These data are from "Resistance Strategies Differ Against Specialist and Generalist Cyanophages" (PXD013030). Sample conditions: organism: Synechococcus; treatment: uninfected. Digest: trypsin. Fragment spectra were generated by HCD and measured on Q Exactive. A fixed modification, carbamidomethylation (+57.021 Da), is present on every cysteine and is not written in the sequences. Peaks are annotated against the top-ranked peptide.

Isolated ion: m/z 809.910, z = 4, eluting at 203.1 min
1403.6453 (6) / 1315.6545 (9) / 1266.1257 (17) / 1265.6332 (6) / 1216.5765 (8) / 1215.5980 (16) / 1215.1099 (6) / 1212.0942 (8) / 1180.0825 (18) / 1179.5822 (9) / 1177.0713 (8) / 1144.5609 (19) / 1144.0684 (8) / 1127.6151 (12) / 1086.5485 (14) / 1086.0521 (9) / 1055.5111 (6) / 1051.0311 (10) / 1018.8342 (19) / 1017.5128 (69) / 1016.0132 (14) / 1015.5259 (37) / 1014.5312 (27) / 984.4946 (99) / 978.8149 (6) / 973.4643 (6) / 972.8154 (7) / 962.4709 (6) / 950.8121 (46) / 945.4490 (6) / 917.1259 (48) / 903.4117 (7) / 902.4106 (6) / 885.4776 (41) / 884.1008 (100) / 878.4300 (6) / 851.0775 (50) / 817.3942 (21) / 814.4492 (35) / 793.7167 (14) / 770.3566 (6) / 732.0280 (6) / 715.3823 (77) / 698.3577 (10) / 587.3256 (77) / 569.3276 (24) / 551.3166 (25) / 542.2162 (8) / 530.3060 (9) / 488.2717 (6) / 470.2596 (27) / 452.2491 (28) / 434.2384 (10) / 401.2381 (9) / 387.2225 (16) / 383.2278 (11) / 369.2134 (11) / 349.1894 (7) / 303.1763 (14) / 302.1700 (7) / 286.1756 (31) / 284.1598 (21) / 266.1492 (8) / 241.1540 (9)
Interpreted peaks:
mz,ion
284.1598,int. VTT-H2O
286.1756,b3
302.1700,int. VTT
303.1763,y2
369.2134,b4-H2O
387.2225,b4
401.2381,int. VVTT
470.2596,b5-H2O
488.2717,b5
530.3060,y4
542.2162,int. PSQND
569.3276,b6-H2O
587.3256,y5
698.3577,y6-NH3
715.3823,y6
793.7167,y22+++
814.4492,y7
817.3942,y23+++
851.0775,y24+++
884.1008,y25+++
917.1259,y26+++
950.8121,y27+++
984.4946,y28+++
1014.5312,y9
1017.5128,y29+++
1055.5111,b21++
1086.0521,y20++
1086.5485,y20++ isotope
1127.6151,y10
1212.0942,b24++
1216.5765,y23-H2O++
1265.6332,b14
Top candidate: SVVTTVVTAADAAGRFPSQNDLEAVQGNIQR + a sodium ion in place of a proton (+21.982 Da) (site open) (0.90)
Precursor neutral mass: 3235.611 Da